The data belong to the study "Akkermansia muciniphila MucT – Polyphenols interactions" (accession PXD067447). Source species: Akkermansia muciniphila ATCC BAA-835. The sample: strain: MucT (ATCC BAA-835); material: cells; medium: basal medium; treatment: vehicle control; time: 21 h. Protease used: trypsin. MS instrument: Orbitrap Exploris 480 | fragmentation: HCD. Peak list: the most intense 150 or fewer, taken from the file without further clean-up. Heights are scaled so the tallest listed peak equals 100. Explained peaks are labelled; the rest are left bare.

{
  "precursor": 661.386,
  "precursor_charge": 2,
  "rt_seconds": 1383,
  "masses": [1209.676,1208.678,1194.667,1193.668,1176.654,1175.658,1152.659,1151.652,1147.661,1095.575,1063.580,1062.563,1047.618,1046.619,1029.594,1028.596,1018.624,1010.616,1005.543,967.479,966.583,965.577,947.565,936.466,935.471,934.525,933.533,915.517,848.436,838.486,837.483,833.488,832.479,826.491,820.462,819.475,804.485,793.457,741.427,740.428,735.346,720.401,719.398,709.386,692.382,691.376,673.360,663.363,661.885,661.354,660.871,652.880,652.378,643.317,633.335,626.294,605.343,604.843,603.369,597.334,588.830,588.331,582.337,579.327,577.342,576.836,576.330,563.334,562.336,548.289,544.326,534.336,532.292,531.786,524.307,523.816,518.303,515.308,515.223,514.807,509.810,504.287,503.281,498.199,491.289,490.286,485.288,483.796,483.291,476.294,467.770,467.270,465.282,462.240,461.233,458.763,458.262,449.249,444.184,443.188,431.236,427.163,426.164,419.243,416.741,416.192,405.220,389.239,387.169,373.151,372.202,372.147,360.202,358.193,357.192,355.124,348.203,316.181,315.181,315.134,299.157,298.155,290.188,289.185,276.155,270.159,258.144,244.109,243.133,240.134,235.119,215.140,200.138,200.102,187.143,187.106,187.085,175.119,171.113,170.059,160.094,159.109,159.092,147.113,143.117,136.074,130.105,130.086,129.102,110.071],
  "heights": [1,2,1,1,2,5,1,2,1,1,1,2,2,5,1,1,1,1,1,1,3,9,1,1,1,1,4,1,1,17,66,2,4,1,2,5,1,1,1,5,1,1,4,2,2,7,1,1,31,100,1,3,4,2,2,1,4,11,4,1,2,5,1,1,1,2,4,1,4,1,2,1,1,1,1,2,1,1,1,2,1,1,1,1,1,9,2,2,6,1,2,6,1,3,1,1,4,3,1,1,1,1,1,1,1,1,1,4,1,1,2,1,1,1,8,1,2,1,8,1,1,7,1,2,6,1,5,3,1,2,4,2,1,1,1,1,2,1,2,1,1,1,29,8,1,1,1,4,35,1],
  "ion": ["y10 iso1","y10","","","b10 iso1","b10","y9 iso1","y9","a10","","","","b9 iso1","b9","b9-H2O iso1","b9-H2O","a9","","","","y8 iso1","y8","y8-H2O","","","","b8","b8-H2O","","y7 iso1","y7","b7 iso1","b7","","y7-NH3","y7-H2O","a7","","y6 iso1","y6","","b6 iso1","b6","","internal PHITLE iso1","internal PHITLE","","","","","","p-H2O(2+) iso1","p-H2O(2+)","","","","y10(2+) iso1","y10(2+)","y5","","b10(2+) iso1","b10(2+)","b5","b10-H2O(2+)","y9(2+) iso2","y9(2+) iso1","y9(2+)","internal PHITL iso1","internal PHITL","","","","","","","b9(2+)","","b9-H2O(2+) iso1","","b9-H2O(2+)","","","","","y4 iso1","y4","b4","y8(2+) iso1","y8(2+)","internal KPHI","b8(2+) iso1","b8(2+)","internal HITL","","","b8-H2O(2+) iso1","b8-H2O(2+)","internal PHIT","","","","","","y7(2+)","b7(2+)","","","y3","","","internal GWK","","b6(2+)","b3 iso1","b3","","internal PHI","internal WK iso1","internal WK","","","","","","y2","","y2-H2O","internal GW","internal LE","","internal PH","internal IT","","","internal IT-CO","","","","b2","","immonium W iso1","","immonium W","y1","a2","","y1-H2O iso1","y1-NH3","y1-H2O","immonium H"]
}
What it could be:
- LGWKPHITLEK	confident
Monoisotopic mass: 1320.7554 Da
Share of listed intensity explained: 65%
Protein: UDP-glucuronate decarboxylase (Amuc_1726, B2UMI8)
Location: 287-297
Taxon: Akkermansia muciniphila
Neutral mass: 1320.757 Da
Stretches of unproven order: none